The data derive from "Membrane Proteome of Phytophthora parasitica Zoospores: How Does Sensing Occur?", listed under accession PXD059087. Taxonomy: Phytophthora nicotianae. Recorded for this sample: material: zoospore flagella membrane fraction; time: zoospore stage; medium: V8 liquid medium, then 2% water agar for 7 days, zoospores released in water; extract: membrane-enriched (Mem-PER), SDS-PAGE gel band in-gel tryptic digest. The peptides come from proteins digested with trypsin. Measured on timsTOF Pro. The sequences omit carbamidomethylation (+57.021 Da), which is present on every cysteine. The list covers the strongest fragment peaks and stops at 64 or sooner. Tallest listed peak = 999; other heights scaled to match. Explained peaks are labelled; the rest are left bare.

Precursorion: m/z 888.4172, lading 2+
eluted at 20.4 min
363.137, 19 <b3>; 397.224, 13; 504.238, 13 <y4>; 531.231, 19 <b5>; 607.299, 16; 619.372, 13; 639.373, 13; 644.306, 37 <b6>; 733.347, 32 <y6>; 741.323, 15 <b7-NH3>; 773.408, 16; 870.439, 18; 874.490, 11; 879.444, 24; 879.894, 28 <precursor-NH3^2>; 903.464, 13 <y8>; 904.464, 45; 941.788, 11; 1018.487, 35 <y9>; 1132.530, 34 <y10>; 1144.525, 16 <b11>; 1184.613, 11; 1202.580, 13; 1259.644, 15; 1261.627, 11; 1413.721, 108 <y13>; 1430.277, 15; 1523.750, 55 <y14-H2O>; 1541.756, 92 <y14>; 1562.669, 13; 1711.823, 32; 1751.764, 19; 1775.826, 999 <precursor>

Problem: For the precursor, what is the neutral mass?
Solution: The neutral mass is 1774.820 Da, from (m/z − 1.00728) × 2.

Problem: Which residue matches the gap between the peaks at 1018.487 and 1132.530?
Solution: The two peaks differ by 114.043; this matches asparagine (N), residue mass 114.043.

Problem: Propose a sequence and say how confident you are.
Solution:
1. SM[+15.9949]QPALNDGLTQDDVR (confidence 0.99)

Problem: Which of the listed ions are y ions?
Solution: y4, y6, y8, y9, y10, y13 and y14.

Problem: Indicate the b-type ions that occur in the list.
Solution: b3, b5, b6 and b11.

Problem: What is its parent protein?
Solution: CASP protein (AM587_10009595, A0A0W8CRY5), residues 607 to 622 (other genes whose proteins hold it: 2).

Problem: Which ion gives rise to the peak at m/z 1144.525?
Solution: Peak m/z 1144.525 -> b11: the first 11 residues (SMQPALNDGLT), charge 1+.